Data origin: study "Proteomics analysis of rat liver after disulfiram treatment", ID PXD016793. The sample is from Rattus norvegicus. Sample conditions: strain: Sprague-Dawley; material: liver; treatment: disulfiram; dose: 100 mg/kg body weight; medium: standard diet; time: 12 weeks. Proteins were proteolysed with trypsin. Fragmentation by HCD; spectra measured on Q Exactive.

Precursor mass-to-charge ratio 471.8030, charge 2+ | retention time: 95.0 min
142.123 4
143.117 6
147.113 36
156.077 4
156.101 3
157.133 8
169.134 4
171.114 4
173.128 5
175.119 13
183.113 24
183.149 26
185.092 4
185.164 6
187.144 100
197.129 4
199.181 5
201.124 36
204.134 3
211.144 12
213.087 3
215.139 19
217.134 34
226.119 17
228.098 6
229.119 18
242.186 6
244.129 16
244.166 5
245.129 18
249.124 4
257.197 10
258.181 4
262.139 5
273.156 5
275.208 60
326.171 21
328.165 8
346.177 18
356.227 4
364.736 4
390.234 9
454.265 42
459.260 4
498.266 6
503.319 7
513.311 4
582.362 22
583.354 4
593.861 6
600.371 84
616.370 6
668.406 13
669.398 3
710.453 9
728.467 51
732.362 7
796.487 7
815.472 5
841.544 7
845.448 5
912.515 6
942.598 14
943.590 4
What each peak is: y1 (147.113), y2 (275.208), y3 (390.234), y4 (503.319), y5 (600.371), y6 (728.467), y6^2+ (364.736), y7 (841.544), b2 (215.139), b7 (796.487), y2-H2O (257.197), y2-NH3 (258.181), y5-H2O (582.362), y6-H2O (710.453), y6-NH3^2+ (356.227), b2-H2O (197.129), a2 (187.144), precursor (942.598), internal PL-CO (183.149), internal LD-CO (201.124), internal PL (211.144), internal LD (229.119), internal IK (242.186), internal DK (244.129), internal PLD (326.171), internal KPLD (454.265)
Assignment: TIKPLDKK, probability 99%
Chemical formula: C43H79N11O12
Precursor error: +0.5 ppm
Share of listed intensity explained: 68%
Neutral mass: 941.591 Da
Specificity: one end was not made by the enzyme